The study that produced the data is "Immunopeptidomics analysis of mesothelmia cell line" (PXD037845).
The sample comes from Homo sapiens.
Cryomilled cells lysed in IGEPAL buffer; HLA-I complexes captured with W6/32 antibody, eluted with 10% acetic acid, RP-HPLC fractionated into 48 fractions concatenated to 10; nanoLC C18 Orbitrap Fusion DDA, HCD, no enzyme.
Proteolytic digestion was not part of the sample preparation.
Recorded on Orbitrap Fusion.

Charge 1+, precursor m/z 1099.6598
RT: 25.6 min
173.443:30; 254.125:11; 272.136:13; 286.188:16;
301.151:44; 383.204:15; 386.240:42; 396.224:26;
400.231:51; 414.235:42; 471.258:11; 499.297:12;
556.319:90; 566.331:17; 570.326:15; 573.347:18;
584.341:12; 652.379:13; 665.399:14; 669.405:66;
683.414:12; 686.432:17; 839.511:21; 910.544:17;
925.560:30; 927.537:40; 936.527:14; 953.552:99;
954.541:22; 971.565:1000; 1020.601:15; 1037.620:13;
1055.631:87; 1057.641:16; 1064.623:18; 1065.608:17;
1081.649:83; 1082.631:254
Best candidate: ATAGIIGVNRK
Match confidence: 99%
Formula: C47H86N16O14 | Monoisotopic mass: 1098.6509 Da | Share of listed intensity explained: 39% | Bond coverage: 6 of 10 | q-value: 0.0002 | Source protein: Clathrin heavy chain 1 (CLTC, Q00610) | Residues the ladder does not order: A1-G4, N9-R10
Interpreted peaks: [(301.151, "b4"), (386.240, "a5"), (396.224, "b5-H2O"), (414.235, "b5"), (556.319, "y5-NH3"), (566.331, "b7-H2O"), (573.347, "y5"), (584.341, "b7"), (665.399, "b8-H2O"), (669.405, "y6-NH3"), (683.414, "b8"), (686.432, "y6"), (839.511, "y8-NH3"), (910.544, "y9-NH3"), (925.560, "a10"), (936.527, "b10-NH3"), (953.552, "b10"), (1081.649, "precursor-H2O"), (1082.631, "precursor-NH3")]